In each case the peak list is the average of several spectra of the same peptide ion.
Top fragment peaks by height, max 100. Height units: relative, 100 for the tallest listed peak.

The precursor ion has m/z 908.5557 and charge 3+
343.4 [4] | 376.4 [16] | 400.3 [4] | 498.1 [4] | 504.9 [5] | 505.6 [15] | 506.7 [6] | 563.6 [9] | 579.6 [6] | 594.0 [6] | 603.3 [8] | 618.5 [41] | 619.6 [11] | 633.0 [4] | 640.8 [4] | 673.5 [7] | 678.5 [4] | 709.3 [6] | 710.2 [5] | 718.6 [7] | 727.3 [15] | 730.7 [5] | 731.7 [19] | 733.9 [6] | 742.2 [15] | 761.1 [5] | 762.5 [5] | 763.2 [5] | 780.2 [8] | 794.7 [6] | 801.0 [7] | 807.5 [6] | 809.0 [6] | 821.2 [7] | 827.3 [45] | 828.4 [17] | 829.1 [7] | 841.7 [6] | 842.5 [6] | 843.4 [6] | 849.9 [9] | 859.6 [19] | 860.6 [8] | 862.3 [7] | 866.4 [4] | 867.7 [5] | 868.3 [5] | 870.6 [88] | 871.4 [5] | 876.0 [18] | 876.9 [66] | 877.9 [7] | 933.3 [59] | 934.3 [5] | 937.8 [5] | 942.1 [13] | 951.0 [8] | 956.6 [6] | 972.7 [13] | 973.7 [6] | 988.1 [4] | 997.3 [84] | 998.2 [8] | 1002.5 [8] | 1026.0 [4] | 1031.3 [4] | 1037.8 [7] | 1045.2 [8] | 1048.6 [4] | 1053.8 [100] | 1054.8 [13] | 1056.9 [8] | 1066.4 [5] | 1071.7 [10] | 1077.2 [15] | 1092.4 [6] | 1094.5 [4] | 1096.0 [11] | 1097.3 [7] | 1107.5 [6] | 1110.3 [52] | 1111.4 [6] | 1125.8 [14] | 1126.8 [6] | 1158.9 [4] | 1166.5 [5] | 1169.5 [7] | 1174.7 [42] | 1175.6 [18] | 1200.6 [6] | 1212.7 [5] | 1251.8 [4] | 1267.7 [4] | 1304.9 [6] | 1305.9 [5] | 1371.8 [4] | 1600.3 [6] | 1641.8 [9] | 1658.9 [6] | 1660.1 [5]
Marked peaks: 376.4 y1 +K(+229.16), 505.6 y2 +E, 618.5 y3 +I, 731.7 y4 +L, 859.6 y5 +Q, 972.7 y6 +L, 1071.7 y7 +V, 1125.8 b7, 563.6 b7^2+, 727.3 b10^2+ +PTE, 762.5 b11^2+ +A, 827.3 b12^2+ +E, 876.9 b13^2+ +V, 933.3 b14^2+ +L, 997.3 b15^2+ +Q, 1053.8 b16^2+ +L, 1110.3 b17^2+ +I, 1174.7 b18^2+ +E, 506.7 y2 isotope, 619.6 y3 isotope, 860.6 y5 isotope, 973.7 y6 isotope, 1126.8 b7 isotope
Proposed peptide: (+229.16)-K(+229.16)GAIPSLPTEAEVLQLIEK(+229.16)
P(correct): 99%
PTMs: a TMT 6/10/11-plex tag on the N-terminus, a TMT 6/10/11-plex tag on K1 and a TMT 6/10/11-plex tag on K19
Calculated mass: 2722.6453 Da
Matched intensity: 52%
Bonds covered: 10 of 18
From protein: Fructokinase-1 (FRK1, Q6XZ79)
Organism: Zea mays

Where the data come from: Source organism: Zea mays. Fragmentation | CID. MS2 resolution: low (0.5 m/z tolerance).